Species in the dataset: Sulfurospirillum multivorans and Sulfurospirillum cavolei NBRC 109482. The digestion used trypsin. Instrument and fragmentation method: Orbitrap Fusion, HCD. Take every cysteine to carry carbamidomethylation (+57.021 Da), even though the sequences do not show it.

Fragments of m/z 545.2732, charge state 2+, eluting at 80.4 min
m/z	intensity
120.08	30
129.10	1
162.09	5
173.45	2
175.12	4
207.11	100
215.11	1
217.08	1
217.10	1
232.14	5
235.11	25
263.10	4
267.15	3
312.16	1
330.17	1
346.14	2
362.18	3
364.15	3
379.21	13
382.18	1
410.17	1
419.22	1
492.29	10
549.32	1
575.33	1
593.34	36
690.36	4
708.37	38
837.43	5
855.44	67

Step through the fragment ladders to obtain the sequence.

Precursor record: m/z 545.2732 | charge 2+ | neutral mass 1088.532 Da.

y series (read from the C-terminus; start 19.018, water plus a proton):
y1 175.12: +156.10 = R
y2 232.14: +57.02 = G
y3 379.21: +147.07 = F
y4 492.29: +113.08 = L/I
y5 593.34: +101.05 = T
y6 708.37: +115.03 = D
y7 855.44: +147.07 = F
What is left from the last y ion to MH+: 234.10 = maybe A + Y, or F + S, or H + P; order not shown

b ladder, read from the N-terminal end, beginning with a proton (1.007):
b2 235.11: +234.10 = maybe A + Y, or F + S, or H + P; order not shown
b3 382.18: +147.07 = F

These steps get as far as (234.10 Da)FDTLFGR, leaving the gaps open. L = Leu or Ile.

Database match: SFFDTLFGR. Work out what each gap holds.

234.10 Da is SF, whose residues add up to 234.100.
The whole peptide comes to 1088.529 Da, against 1088.532 measured.

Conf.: almost certain
Fragment ions: imm F at 120.08 | y1 at 175.12 | a2 at 207.11 | y2-17 at 215.11 | int DT at 217.08 | b2-18 at 217.10 | y2 at 232.14 | b2 at 235.11 | int FD at 263.10 | int DTL-18 at 312.16 | int DTL at 330.17 | int FDT-18 at 346.14 | y3-17 at 362.18 | int FDT at 364.15 | y3 at 379.21 | b3 at 382.18 | int FFD at 410.17 | y7-18^2 at 419.22 | y4 at 492.29 | y5-18 at 575.33 | y5 at 593.34 | y6-18 at 690.36 | y6 at 708.37 | y7-18 at 837.43 | y7 at 855.44